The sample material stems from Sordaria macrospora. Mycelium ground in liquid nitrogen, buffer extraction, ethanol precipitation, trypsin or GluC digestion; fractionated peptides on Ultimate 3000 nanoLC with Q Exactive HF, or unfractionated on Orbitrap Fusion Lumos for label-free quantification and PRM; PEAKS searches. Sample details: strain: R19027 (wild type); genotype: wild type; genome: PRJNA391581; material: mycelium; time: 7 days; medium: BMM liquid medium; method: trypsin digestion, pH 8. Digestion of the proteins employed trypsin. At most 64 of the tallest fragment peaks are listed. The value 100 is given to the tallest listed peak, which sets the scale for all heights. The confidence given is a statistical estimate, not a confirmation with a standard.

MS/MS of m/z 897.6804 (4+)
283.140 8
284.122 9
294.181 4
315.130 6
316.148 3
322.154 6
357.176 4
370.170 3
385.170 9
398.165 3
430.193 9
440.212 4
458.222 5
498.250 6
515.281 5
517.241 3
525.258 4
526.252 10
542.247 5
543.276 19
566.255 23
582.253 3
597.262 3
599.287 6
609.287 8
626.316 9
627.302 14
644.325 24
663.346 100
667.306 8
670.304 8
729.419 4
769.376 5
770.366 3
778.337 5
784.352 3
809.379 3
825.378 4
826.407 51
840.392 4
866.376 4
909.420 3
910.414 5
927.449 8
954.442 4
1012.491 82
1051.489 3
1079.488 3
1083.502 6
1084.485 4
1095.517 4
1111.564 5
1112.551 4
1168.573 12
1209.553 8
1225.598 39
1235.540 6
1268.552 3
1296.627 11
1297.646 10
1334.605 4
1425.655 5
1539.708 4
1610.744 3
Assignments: y2 = 294.181; y6 = 663.346; y7 = 826.407; y8 = 1012.491; y9 = 1111.564; y10 = 1168.573; y11 = 1225.598; y12 = 1296.627; y13 = 1425.655; y14 = 1539.708; y14(2+) = 770.366; y15 = 1610.744; b3 = 316.148; b4 = 430.193; b5 = 543.276; b6 = 644.325; b9 = 927.449; b11 = 1095.517; b12 = 1209.553; y7-NH3 = 809.379; b5-H2O = 525.258; b5-NH3 = 526.252; b6-H2O = 626.316; b6-NH3 = 627.302; b9-H2O = 909.420; b9-NH3 = 910.414; a5 = 515.281; int(PAN) = 283.140; int(PAD) = 284.122; int(ANE) = 315.130; int(ENI) = 357.176; int(PNSA) = 370.170; int(TPAD) = 385.170; int(DPAN) = 398.165; int(ENIT) = 458.222; int(PNSAF) = 517.241; int(PDSIE) = 542.247; int(PADPAN) = 566.255; int(PANPDS) = 582.253; int(PDSIEQ) = 670.304
Ranking:
  SVENITPADPANPDSIEQVANEAGGVWYPNSAFK - 99%
Elemental formula: C158H235N41O55 | Error: +2.0 ppm | Cleavages seen: 18 of 33 | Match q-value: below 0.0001 | Protein match: Biotin carboxylase (SMACR_09567, A0A8S8ZG96) | Location: 1921-1954 | Species: Sordaria macrospora | Measured neutral mass: 3586.692 Da